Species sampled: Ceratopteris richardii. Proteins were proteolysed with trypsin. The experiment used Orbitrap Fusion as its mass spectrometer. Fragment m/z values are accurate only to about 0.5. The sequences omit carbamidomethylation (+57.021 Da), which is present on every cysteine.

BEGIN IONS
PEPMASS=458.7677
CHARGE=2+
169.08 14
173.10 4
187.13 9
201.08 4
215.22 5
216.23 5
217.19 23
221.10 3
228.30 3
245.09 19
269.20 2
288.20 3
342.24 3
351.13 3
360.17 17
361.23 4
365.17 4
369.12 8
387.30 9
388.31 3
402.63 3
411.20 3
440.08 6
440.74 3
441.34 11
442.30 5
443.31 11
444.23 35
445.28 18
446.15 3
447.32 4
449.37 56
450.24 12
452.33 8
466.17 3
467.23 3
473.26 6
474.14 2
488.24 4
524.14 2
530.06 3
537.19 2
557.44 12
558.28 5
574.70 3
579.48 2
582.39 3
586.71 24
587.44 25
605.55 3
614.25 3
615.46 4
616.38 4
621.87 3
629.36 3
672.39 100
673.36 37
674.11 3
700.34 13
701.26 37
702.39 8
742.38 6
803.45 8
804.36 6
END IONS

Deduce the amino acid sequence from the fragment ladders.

For precursor m/z 458.7677 and charge 2+: neutral mass 915.521 Da.

The y ladder begins at 19.018 (water plus a proton) and is read from the C-terminus:
y2 288.20: +269.18 = a mass that would fit L/I + R
y3 387.30: +99.10 = V
y4 444.23: +56.93 = G
y5 557.44: +113.21 = L/I
y6 672.39: +114.95 = D
y7 803.45: +131.06 = M
From the last y ion to the whole peptide (MH+): 113.08 = L/I

b fragments, read from the N-terminus, starting with one proton (1.007):
b2 245.09: +244.08 = a mass that would fit D + E, or F + P, or L/I + M, or M(+15.99) + P
b3 360.17: +115.08 = D
b4 473.26: +113.09 = L/I
b? 629.36: +156.10 = a mass that would fit R, or G + V
b? 742.38: +113.02 = L/I
What is left from the last b ion to MH+ less water: 156.14 = R

matched_peptide = IMDIGVLR; calculated_mass = 915.521 Da. Caveat: nothing in these steps tells L from I.

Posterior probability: 99%
Peak assignments:
672.39,y6
449.37,parent-H2O²⁺
673.36,y6 iso1
444.23,y4
217.19,a2
245.09,b2
360.17,b3
557.44,y5
387.30,y3
803.45,y7
473.26,b4
742.38,b7
558.28,y5 iso1
361.23,b3 iso1
629.36,b6
342.24,b3-H2O
288.20,y2
388.31,y3 iso1
474.14,b4 iso1